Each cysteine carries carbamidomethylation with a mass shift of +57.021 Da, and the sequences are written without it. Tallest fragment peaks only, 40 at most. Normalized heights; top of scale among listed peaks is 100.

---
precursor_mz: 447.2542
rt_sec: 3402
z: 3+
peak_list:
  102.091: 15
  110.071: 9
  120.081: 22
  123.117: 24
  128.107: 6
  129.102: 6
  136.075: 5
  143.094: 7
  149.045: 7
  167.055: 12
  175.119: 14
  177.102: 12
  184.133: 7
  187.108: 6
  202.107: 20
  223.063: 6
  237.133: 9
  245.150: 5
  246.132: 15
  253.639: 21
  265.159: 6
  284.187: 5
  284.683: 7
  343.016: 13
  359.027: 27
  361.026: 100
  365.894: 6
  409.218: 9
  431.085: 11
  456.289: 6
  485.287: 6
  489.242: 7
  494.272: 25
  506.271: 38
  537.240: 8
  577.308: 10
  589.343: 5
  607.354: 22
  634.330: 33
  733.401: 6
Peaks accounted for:
* 175.119 = y1 +R
* 409.218 = y3 +FS
* 506.271 = y4 +P
* 253.639 = y4++
* 577.308 = y5 +A
* 634.330 = y6 +G
* 733.401 = y7 +V
* 237.133 = b2 +VH
* 494.272 = b5 +SVA
* 607.354 = b6 +I
* 489.242 = y4-NH3
* 589.343 = b6-H2O
* 110.071 = imm(H)
* 120.081 = imm(F)
Proposed sequence: VHSVAIVGAPFSR - almost certain, 99%
Chemical formula: C61H98N18O16
Intensity explained: 40%
Backbone bonds with an ion: 8 of 12
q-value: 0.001
Observed mass: 1338.741 Da
Peptide ends: one end was not made by the enzyme
Residues the ladder does not order: V1-H2, S3-A5, F11-S12

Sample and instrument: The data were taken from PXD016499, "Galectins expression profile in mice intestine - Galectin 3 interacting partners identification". Sample organism: Mus musculus. Experimental condition: strain: C57BL/6; material: jejunum enterocytes. Protease for the digest: trypsin. These are HCD spectra.